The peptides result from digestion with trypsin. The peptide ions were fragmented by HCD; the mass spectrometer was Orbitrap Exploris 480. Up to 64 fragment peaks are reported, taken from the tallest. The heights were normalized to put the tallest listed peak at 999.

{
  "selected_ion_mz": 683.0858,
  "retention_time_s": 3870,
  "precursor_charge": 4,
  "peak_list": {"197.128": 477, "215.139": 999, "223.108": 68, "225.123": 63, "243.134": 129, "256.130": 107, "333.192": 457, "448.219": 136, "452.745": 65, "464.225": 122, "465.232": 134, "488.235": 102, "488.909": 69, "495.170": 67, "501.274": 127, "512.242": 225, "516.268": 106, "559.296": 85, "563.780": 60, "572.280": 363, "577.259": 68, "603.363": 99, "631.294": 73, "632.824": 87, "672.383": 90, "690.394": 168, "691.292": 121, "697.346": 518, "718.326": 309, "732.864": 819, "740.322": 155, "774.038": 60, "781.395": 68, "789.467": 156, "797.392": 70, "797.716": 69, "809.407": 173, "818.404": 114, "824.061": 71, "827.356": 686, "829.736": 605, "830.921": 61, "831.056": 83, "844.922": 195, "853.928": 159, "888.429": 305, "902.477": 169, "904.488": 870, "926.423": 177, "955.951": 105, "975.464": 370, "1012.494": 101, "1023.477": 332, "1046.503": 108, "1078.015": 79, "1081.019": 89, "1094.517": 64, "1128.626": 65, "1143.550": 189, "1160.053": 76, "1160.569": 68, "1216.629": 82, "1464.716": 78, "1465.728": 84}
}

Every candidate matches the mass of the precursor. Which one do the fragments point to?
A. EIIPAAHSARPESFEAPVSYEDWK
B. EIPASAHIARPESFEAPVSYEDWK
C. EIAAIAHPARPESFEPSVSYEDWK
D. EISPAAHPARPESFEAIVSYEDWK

Candidate B: EIPASAHIARPESFEAPVSYEDWK.

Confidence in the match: 99%
Labelled peaks: y2 (333.19) | y3 (448.22) | y4 (577.26) | y5 (740.32) | y6 (827.36) | y7 (926.42) | y8 (1023.48) | y8++ (512.24) | y9 (1094.52) | y16++ (955.95) | y17++ (1012.49) | y18++ (1081.02) | y20++ (1160.05) | y21+++ (797.39) | y22+++ (829.74) | b2 (243.13) | b15++ (818.40) | b16++ (853.93) | b2-H2O (225.12) | b15-H2O++ (809.41) | b16-H2O++ (844.92) | a2 (215.14) | internal PV (197.13) | internal PAS (256.13) | internal PASAH (464.23) | internal SYED (495.17) | internal PVSYED (691.29)